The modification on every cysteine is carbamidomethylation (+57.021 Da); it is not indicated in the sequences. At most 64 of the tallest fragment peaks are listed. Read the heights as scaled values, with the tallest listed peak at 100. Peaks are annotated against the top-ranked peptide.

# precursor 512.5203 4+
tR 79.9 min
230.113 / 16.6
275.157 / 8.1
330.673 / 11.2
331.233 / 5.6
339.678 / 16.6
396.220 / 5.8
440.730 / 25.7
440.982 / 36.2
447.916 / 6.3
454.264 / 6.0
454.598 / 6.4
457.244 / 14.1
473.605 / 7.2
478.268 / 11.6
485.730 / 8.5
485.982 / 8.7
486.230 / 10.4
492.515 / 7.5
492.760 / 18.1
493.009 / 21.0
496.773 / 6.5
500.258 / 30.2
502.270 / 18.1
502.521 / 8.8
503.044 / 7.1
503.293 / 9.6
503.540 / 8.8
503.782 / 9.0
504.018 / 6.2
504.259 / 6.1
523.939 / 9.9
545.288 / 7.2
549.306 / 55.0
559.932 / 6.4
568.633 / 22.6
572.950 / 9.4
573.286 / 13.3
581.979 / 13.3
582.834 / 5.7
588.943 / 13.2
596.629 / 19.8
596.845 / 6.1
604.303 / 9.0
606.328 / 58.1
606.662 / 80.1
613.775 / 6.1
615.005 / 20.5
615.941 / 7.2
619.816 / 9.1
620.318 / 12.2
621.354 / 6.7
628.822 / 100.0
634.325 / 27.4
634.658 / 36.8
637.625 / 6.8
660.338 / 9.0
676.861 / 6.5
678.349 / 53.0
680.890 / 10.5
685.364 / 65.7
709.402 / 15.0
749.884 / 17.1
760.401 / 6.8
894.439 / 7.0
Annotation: 628.82 = b12(2+) | 685.36 = b13(2+) | 549.31 = y5 | 634.66 = b18(3+) M+1 | 500.26 = b14(3+) | 634.33 = b18(3+) | 596.63 = b17(3+) | 749.88 = b14(2+) | 339.68 = b6(2+) | 457.24 = b13(3+) | 573.29 = b16(3+) M+1 | 620.32 = b12-18(2+) M+1 | 478.27 = y4 | 330.67 = b6-18(2+) | 523.94 = b15(3+) | 572.95 = b16(3+) | 619.82 = b12-18(2+) | 275.16 = y5(2+) | 894.44 = b17(2+) | 396.22 = y7(2+) | 331.23 = y3
Proposed peptide: QALHEVHPISSGLEAM[+15.9949]ALK 90%
Theoretical neutral mass: 2046.0568 Da
Precursor mass error: -2.3 ppm
Backbone bonds with an ion: 8 of 18
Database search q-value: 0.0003
From protein: E3 ubiquitin-protein ligase CBL (Cbl, P22682)
Location: 205-223
Protein's organism: Mus musculus
Precursor neutral mass: 2046.052 Da
Stretches of unproven order: Q1-V6, H7-G12

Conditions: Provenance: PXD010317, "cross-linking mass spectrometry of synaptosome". In terms of species, the sample is from Mus musculus. Peptides were generated by digestion with trypsin. Instrument used: LTQ Orbitrap Elite. Fragmentation used: CID.